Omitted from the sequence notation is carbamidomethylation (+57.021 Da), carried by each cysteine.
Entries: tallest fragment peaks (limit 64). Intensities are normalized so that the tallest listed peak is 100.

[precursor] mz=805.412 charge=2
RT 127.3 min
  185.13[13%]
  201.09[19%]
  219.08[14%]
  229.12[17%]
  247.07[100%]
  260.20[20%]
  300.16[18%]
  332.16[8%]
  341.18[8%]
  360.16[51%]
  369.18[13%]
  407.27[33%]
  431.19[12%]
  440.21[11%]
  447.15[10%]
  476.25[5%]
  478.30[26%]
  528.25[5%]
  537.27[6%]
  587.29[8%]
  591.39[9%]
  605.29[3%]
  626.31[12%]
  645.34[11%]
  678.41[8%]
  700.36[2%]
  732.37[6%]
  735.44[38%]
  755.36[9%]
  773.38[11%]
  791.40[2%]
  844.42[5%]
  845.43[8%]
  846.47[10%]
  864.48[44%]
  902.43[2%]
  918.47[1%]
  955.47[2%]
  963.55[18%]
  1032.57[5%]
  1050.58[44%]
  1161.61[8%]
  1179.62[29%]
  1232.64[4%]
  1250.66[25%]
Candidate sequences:
1. MDIAESVEGSLAFLK, 0.99
Monoisotopic mass: 1608.8069 Da; Matched intensity: 80%; Backbone bonds with an ion: 12 of 14; Protein match: Apolipoprotein B-100 (apoba, A0A1S3SQ44); Position in protein: 3599-3613; Protein's organism: Salmo salar; Observed mass: 1608.809 Da; Order not fixed by the main ion series: M1-D2, L14-K15
Identified fragments:
185.13 → internal IA
201.09 → internal AE
219.08 → a2
229.12 → internal DI
247.07 → b2
260.20 → y2
300.16 → internal DIA
332.16 → a3
360.16 → b3
407.27 → y3
431.19 → b4
478.30 → y4
591.39 → y5
678.41 → y6
735.44 → y7
846.47 → y8-H2O
864.48 → y8
963.55 → y9
1032.57 → y10-H2O
1050.58 → y10
1161.61 → y11-H2O
1179.62 → y11
1250.66 → y12

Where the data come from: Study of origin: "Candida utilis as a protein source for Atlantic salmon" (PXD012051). Sample from Salmo salar. Sample conditions: material: blood plasma. Cleavage enzyme: trypsin. Spectrometer: Q Exactive.